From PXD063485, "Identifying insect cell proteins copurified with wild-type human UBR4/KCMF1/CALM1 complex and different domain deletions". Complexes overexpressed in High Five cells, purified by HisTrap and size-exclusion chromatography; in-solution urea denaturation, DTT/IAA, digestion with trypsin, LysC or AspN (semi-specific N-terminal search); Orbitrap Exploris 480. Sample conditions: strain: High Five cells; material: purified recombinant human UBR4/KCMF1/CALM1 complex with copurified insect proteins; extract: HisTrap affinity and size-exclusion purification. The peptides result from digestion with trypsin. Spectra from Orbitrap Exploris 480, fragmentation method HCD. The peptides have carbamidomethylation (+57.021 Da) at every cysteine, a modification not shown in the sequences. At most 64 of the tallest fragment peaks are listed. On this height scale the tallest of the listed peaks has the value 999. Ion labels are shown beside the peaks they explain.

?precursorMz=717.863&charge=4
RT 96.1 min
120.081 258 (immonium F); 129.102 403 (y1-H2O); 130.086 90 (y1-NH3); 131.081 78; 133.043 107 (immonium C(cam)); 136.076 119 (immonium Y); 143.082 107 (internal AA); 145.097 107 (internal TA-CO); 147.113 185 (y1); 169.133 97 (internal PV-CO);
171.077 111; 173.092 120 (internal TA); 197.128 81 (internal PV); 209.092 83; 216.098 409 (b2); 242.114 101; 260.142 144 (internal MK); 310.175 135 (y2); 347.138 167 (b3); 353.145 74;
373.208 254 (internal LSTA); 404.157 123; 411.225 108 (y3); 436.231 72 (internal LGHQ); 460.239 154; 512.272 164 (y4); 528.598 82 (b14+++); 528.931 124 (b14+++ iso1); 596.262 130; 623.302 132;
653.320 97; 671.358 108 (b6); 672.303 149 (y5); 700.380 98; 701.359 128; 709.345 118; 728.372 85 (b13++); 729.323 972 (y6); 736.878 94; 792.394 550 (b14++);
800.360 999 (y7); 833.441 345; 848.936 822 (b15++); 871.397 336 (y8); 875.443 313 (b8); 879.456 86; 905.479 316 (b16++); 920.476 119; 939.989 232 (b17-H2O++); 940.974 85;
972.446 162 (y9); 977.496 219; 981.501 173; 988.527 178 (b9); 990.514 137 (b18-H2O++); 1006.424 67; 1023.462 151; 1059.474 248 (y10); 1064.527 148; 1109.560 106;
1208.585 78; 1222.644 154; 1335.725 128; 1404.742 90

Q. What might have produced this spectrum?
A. TNMKPVFGICLGHQLLSTAAGCTTYK
Estimated confidence: firm
Could also be: none close

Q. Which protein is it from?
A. Beta-galactosidase (LOC113504558, A0A7E5WQU6), residues 940 to 965.

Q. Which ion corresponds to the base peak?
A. Peak at m/z 800.360, assigned y7: the last 7 residues (AGCTTYK), charge 1+.